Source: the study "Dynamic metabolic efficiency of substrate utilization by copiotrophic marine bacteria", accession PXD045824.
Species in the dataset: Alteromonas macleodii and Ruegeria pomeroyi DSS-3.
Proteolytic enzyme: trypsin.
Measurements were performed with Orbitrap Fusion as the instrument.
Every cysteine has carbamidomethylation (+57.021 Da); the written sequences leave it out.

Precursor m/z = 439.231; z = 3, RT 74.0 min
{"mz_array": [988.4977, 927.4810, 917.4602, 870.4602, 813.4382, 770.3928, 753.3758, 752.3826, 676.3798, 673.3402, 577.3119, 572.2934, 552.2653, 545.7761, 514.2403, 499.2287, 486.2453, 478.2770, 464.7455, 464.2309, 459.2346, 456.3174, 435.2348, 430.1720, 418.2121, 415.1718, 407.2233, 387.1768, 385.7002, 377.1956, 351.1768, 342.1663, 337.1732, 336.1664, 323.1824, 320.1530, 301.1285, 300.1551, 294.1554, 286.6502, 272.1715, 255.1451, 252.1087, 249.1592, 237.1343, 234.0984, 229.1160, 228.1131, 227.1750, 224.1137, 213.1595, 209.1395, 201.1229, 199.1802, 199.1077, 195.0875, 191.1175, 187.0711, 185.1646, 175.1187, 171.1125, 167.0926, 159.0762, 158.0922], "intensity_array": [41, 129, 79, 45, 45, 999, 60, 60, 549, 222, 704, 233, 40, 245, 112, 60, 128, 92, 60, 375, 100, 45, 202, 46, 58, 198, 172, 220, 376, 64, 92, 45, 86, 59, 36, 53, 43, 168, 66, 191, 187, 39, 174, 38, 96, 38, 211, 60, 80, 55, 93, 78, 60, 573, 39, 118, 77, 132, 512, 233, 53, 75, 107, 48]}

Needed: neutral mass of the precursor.
The calculation (m/z − 1.00728) × 3 returns 1314.671 Da.

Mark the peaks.
158.09 (y1-NH3); 159.08 (DA-CO internal); 171.11 (PT-CO internal); 175.12 (y1); 185.16 (a2); 187.07 (DA internal); 199.11 (PT internal); 201.12 (LD-CO internal); 213.16 (b2); 229.12 (LD internal); 255.15 (y2-NH3); 272.17 (y2); 286.65 (y4 2+); 300.16 (LDA internal); 301.13 (HY internal); 336.17 (PTH internal); 337.17 (y5 2+); 385.70 (y6 2+); 418.21 (y3-NH3); 435.23 (y3); 459.23 (y7 2+); 499.23 (PTHY internal); 552.27 (y9 2+); 572.29 (y4); 673.34 (y5); 752.38 (y6-H2O); 770.39 (y6); 917.46 (y7); 988.50 (y8)

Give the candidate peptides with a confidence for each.
VLDAFPTHYPR 99%
Likely co-fragmented peptide: LIYGGHVISMAR, 3+, precursor 439.58. Ions: 227.18 (b2); 377.20 (y3); 464.23 (y4); 577.31 (y5); 676.38 (y6); 813.44 (y7); 870.46 (y8); 927.48 (y9)